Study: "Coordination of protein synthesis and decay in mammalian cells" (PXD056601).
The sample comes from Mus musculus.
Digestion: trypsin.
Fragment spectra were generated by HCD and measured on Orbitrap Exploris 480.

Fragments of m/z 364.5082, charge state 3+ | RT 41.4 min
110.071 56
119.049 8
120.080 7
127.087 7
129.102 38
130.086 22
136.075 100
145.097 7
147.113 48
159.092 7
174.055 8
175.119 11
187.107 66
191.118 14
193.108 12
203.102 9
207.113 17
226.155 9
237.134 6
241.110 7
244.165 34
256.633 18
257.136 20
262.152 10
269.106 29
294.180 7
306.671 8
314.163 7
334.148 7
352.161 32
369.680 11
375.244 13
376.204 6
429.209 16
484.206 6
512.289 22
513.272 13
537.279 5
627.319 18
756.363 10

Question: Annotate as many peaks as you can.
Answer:
- imm(H), 110.071
- imm(Y), 136.075
- y1, 175.119
- a2, 207.113
- y2, 262.152
- y5 2+, 314.163
- y6-H2O 2+, 369.680
- y7 2+, 429.209
- y4, 512.289
- y5, 627.319
- y6, 756.363

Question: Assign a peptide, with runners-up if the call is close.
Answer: YATEDHLSR - 99%

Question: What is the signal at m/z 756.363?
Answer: Ion: y6. m/z: 756.363. Corresponds to the last 6 residues (EDHLSR), charge 1+.

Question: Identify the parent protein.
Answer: Transmembrane 4 L6 family member 1 (Tm4sf1, Q64302), residues 37 to 45.

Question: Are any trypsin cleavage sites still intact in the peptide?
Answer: None.

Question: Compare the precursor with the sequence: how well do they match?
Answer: Taking 364.5087 as the calculated m/z, the error equals -1.4 ppm.